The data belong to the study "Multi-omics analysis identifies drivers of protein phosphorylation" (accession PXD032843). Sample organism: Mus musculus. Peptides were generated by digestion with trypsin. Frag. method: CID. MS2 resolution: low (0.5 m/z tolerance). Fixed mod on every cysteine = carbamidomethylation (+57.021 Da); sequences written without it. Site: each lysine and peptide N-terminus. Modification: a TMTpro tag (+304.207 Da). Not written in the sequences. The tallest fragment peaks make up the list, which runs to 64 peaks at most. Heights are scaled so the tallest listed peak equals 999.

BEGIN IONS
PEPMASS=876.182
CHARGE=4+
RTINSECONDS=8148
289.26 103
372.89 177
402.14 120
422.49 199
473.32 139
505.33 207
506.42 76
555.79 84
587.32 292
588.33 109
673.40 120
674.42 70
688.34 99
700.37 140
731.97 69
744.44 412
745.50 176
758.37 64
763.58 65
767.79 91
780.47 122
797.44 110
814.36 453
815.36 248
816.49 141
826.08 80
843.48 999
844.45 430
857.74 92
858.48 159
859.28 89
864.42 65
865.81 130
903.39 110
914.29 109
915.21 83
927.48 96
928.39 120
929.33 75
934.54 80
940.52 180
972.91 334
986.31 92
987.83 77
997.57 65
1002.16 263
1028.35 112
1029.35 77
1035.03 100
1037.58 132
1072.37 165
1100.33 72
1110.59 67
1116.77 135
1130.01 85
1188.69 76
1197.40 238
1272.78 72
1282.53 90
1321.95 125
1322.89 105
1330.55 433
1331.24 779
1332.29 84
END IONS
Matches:
  TVPAAVPGICFLS(ph)GGMSEEDATLNLNAINR: 0.60
  TVPAAVPGICFLSGGMS(ph)EEDATLNLNAINR: 0.30
Localization is not certain.
Precursor neutral mass: 3500.699 Da
Fragment assignments (first sequence): b6 = 843.48, y7 = 814.36, y24++ = 1330.55, b6 M+1 = 844.45, b5 = 744.44, y5 = 587.32, y7 M+1 = 815.36, b2 = 505.33, b7 = 940.52, b5++ = 372.89, b5 M+1 = 745.50, y6 = 700.37, y4 = 473.32, y20++ = 1116.77, y14++ = 780.47, b4 = 673.40, y3 = 402.14, y17++ = 903.39, y7-NH3 = 797.44, y5 M+1 = 588.33, y2 = 289.26, y8 = 927.48, b15-H3PO4++ = 857.74, y18++ = 986.31, b2 M+1 = 506.42, b21-H3PO4++ = 1188.69, y23-H2O++ = 1272.78, b4 M+1 = 674.42, b9 = 1110.59, b8 = 997.57